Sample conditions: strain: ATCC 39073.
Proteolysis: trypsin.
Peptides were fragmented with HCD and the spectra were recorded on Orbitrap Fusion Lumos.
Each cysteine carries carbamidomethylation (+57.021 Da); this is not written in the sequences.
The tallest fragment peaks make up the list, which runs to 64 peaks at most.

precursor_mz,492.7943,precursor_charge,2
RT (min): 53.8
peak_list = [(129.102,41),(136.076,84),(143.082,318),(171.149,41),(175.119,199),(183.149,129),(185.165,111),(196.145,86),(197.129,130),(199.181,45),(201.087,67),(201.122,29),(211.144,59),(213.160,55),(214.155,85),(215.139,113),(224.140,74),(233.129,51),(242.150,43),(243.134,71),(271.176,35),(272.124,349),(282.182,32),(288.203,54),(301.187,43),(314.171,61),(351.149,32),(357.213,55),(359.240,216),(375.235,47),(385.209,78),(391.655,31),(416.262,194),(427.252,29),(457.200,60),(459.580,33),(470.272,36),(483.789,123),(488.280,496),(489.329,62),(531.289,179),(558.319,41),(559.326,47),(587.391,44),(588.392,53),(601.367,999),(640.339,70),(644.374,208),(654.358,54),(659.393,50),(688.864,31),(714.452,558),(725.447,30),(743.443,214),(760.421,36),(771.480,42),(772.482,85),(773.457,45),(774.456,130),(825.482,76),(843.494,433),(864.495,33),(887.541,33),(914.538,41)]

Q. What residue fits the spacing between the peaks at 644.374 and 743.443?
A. The step is 99.069; valine (V) has residue mass 99.068 and matches it.

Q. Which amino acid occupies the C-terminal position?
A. Arginine (R).

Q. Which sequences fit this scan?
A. QLVLDAGLR (high, 98%)

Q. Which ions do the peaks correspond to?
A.
175.119: y1
288.203: y2
416.262: y4
531.289: y5
644.374: y6
743.443: y7
242.150: b2
271.176: y2-NH3
224.140: b2-H2O
214.155: a2
483.789: precursor-H2O^2